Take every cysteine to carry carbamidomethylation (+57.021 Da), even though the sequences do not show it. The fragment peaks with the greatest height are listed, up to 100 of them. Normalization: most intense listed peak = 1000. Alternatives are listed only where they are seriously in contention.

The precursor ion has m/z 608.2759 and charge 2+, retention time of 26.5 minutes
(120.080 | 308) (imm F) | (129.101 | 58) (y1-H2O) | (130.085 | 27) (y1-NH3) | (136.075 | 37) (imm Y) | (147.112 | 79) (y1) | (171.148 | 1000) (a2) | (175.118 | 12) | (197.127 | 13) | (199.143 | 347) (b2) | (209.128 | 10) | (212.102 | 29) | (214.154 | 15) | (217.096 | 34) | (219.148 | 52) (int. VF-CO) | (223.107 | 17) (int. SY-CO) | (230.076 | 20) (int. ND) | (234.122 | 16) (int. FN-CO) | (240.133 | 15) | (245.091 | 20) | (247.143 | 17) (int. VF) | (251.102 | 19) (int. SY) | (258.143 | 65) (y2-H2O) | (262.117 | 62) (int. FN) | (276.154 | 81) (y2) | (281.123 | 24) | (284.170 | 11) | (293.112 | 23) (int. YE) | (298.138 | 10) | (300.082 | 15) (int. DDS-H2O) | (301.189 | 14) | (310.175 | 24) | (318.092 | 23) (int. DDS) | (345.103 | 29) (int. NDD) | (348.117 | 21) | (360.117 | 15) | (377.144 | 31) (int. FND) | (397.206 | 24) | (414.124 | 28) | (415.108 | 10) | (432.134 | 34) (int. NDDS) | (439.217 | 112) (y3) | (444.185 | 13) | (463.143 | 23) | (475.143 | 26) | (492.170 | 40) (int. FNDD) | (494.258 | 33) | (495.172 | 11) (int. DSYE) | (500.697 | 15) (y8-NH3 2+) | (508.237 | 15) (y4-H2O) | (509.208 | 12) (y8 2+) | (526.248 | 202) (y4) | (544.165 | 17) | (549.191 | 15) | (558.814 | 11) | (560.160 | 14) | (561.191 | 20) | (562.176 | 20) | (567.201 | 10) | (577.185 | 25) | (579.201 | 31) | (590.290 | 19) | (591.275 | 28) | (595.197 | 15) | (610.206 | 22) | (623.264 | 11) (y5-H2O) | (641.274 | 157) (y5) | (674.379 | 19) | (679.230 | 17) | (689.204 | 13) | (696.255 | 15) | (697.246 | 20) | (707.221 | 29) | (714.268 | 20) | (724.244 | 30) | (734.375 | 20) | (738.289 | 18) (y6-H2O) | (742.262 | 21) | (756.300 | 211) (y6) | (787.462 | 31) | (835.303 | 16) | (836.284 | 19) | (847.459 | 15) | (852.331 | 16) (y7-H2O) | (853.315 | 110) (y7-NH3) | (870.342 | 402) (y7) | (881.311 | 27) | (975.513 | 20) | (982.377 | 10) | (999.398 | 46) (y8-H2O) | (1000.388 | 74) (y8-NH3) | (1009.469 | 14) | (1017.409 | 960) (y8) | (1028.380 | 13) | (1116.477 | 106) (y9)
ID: VVFNDDSYEK (99%)
Modifications: none; Calculated mass: 1214.5455 Da; Precursor mass error: -6.8 ppm; Intensity explained: 82%; Bond coverage: 9 of 9; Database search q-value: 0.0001; From protein: beta-N-acetylhexosaminidase (Fjoh_2118, A5FI29); Residues: 63-72; Observed mass: 1214.537 Da; Residues whose order the peaks leave open: none

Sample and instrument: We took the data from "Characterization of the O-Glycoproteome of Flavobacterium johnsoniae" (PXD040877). Organism of origin: Flavobacterium johnsoniae UW101. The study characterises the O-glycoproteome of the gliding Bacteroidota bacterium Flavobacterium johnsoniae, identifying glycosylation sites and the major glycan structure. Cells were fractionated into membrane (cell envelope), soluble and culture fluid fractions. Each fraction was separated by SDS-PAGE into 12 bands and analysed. Sample conditions: strain: UW101; material: soluble fraction; extract: SDS-PAGE gel bands, trypsin digest. Cleaved with trypsin. Source instrument: Orbitrap Fusion Lumos.